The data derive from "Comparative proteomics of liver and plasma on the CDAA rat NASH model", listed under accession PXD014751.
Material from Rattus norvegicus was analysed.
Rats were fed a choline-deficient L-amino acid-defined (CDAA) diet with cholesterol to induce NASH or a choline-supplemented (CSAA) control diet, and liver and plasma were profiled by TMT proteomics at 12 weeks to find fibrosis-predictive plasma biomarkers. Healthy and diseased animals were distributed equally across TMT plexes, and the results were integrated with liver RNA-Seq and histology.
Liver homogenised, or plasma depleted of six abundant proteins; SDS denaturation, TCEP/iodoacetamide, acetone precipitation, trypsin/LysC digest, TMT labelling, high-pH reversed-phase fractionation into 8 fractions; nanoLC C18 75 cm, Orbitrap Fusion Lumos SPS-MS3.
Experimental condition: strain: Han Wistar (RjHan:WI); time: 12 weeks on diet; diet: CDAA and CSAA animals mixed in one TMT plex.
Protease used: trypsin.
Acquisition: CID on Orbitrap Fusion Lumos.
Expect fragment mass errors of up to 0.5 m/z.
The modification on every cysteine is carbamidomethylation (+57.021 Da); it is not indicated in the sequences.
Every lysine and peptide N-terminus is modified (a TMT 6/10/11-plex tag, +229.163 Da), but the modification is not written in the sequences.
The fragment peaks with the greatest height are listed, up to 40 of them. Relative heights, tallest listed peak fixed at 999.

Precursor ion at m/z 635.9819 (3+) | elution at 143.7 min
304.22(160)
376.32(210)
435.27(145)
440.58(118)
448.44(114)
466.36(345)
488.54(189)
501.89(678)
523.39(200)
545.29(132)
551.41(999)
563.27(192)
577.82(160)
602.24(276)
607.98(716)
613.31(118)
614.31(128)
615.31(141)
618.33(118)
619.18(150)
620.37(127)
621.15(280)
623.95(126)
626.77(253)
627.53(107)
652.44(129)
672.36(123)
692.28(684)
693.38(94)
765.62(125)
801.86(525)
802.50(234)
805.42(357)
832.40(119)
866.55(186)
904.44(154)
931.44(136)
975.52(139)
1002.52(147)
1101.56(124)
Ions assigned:
mz,ion
304.22,y2 +ER
435.27,y3 +M
563.27,y4 +Q
692.28,y5 +E
805.42,y6 +L
904.44,y7 +V
975.52,y8 +A
488.54,y8^2
615.31,b3 +QQE
832.40,b5 +CG
931.44,b6 +V
466.36,b6^2
1002.52,b7 +A
501.89,b7^2
1101.56,b8 +V
551.41,b8^2
607.98,b9^2 +L
672.36,b10^2 +E
801.86,b12^2 +QM
866.55,b13^2 +E
545.29,y4-18
693.38,y5 isotope
Top candidate: QQECGVAVLEQMER, 99%
Mods: only the fixed ones | Error: -2.5 ppm | Share of listed intensity explained: 69% | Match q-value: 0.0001 | Source protein: Evolutionarily conserved signaling intermediate in Toll pathway, mitochondrial (Ecsit, Q5XIC2) | Position in protein: 156-169 | Neutral mass: 1904.924 Da | Residues whose order the peaks leave open: Q1-E3, C4-G5